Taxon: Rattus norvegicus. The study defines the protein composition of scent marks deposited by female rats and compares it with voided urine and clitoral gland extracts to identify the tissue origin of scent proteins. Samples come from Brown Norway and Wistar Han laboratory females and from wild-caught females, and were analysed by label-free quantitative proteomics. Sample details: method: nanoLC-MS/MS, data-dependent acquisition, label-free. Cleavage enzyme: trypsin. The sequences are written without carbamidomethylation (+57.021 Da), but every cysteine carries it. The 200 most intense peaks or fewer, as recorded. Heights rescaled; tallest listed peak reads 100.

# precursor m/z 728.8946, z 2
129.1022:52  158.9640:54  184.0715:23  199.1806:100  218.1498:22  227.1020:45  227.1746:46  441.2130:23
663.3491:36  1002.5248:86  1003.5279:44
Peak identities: [(129.1022, "y1-H2O"), (199.1806, "a2"), (218.1498, "y2"), (227.1020, "int PE"), (227.1746, "b2"), (663.3491, "y6"), (1002.5248, "y9"), (1003.5279, "y9 iso1")]
Match: ILNNPELACTLAK (probable, 90%)
Mods: only the fixed ones
Intensity explained: 81%
Backbone bonds with an ion: 4 of 12
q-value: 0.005
Protein: 14-3-3 protein theta (Ywhaq, P68255)
Taxon: Rattus norvegicus
Residues whose order the peaks leave open: P5-L7, A8-L11, A12-K13